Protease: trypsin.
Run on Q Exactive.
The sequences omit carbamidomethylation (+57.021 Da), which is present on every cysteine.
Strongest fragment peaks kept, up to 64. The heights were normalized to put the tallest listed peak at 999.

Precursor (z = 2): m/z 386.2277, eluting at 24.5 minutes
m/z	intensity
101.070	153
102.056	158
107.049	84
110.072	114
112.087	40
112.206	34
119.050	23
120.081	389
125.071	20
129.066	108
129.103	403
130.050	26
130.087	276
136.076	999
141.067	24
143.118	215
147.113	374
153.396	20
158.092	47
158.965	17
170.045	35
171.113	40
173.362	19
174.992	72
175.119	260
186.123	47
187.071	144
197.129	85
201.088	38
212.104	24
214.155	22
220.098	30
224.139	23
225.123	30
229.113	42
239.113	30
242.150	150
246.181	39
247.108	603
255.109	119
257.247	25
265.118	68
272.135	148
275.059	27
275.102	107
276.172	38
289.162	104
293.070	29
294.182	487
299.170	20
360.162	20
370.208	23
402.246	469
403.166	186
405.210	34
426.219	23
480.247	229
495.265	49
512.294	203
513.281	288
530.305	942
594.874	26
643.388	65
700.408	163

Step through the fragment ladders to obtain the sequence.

Precursor m/z 386.2277, charge 2+, neutral mass 770.441 Da.

y-ion ladder, read starting at the C-terminus, from H2O plus a proton (19.018):
y1 175.119: +156.101 = R
y2 289.162: +114.043 = N
y3 402.246: +113.084 = L/I
y4 530.305: +128.059 = Q
y5 643.388: +113.083 = L/I
y6 700.408: +57.020 = G
Remaining mass between the last y ion and MH+: 71.04 = A

b ions, from the N-terminus, starting at a proton (1.007):
b(n) 129.066: +128.059 = possibly Q, or A + G
b(n) 242.150: +113.084 = L/I
b(n) 370.208: +128.058 = Q
From the last b ion to the whole peptide (MH+, less water): 383.23 = a gap, left open

The sequence assigned to this spectrum is AGIQLNR, and its computed mass is 770.440 Da. The mass differences alone cannot distinguish L from I.

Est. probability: 99%
Fragment assignments: 101.070 = a(2)+; 112.087 = R-NH3 immonium; 129.066 = b(2)+; 158.092 = y(1)-NH3+; 175.119 = y(1)+; 214.155 = a(3)+; 224.139 = b(3)-H2O+; 242.150 = b(3)+; 272.135 = y(2)-NH3+; 289.162 = y(2)+; 299.170 = internal GIQ; 370.208 = b(4)+; 402.246 = y(3)+; 512.294 = y(4)-H2O+; 513.281 = y(4)-NH3+; 530.305 = y(4)+; 643.388 = y(5)+; 700.408 = y(6)+